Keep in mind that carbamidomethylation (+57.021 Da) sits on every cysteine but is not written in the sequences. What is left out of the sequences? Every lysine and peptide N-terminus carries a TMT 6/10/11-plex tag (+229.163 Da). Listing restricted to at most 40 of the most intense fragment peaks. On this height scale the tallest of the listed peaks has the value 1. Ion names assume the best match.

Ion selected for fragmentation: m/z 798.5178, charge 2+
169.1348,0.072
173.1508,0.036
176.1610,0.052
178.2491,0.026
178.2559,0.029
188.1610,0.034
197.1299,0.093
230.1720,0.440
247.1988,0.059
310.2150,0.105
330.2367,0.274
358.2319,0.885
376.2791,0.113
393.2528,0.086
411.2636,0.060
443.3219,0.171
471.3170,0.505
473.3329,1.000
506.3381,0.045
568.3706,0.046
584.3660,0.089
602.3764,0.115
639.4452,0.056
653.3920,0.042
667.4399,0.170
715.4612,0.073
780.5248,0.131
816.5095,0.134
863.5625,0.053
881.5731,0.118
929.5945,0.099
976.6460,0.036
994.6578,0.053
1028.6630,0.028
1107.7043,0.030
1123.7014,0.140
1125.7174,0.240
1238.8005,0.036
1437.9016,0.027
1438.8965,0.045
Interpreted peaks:
mz,ion
376.28,y1
473.33,y2
602.38,y3
715.46,y4
816.51,y5
929.59,y6
1028.66,y7
1125.72,y8
1238.80,y9
358.23,b1
471.32,b2
568.37,b3
667.44,b4
780.52,b5
881.57,b6
994.66,b7
1123.70,b8
584.37,y3-H2O
1107.70,y8-H2O
863.56,b6-H2O
976.65,b7-H2O
330.24,a1
443.32,a2
639.45,a4
169.13,internal PV-CO
197.13,internal PV
310.22,internal LPV
411.26,internal PVLT
653.39,internal PVLTLE
230.17,cleaved tag
Interpretation: QLPVLTLEPK
Confidence in the match: secure, 99%
Molecular formula: C69[13C]8H132N14[15N]2O19 | Calculated mass: 1595.0064 Da | Precursor mass error: +9.2 ppm | Explained intensity: 92% | Cleavages seen: 9 of 9 | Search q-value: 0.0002 | Protein match: Flagellar biosynthesis protein FlhA (flhA, B8FTQ1) | Neutral mass: 1595.021 Da | Order not shown by the fragments: none

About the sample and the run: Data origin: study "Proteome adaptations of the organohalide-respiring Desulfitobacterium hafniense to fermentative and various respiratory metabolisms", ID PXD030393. Origin (species): Desulfitobacterium hafniense DCB-2. The sample: strain: DCB-2; material: cells; extract: OFF-Gel peptide fraction; fraction: 07. The proteins were cleaved with trypsin. Acquired on Orbitrap Fusion Lumos with HCD.